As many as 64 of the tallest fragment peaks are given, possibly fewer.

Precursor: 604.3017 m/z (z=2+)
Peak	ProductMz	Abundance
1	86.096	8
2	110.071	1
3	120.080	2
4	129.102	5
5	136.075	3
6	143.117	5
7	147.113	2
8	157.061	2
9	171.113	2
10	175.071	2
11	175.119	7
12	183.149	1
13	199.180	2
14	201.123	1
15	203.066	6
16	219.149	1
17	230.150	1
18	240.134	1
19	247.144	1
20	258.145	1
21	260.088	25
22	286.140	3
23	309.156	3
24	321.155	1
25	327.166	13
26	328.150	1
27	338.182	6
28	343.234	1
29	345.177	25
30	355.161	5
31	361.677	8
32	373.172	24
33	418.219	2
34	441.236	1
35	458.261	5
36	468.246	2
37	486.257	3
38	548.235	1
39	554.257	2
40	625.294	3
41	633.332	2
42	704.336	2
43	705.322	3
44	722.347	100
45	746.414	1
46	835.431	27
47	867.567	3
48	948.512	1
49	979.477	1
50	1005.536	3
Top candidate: not identified
Observed mass: 1206.589 Da

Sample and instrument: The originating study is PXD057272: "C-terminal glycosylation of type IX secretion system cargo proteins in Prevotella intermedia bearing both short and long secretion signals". The biological material was derived from Prevotella intermedia ATCC 25611 = DSM 20706. Sample conditions: strain: ATCC 25611; medium: brain-heart infusion and tryptic soy broth with hemin, vitamin K and cysteine; time: 24 h growth. Proteolytic enzyme: trypsin. These spectra were measured on Orbitrap Fusion Lumos.